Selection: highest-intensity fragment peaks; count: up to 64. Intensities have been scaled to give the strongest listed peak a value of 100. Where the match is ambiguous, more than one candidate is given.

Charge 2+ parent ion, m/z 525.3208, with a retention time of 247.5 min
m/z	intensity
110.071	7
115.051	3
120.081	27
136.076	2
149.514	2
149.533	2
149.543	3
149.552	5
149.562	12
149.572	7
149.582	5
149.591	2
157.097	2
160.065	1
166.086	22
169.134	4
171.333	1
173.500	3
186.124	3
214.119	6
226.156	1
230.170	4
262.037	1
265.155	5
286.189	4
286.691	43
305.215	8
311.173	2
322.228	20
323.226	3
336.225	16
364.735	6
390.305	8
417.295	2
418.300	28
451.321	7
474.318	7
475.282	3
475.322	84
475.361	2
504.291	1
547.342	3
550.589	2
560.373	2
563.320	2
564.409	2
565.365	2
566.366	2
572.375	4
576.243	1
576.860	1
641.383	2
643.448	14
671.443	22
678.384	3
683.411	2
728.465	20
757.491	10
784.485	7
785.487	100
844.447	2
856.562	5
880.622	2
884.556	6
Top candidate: [TMTpro]-LGPVGGVF (confidence 0.99)
Mods: a TMTpro tag on the N-terminus
Explained intensity: 64%
Bonds covered: 7 of 7
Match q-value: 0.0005
Organism: Mus musculus
Order taken from the database: none
Peak labels:
785.487	b6
475.322	b2
418.300	b1
120.081	immonium F
671.443	b4
166.086	y1
728.465	b5
643.448	a4
757.491	a6
390.305	a1
305.215	intact tag
884.556	b7
214.119	VGG internal
265.155	y2
856.562	a7
572.375	b3
115.051	GG internal
157.097	VG internal
311.173	GPVG internal

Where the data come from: Sample species: Mus musculus. Digestion enzyme: trypsin. Spectra were acquired by HCD fragmentation; the instrument was Orbitrap Fusion.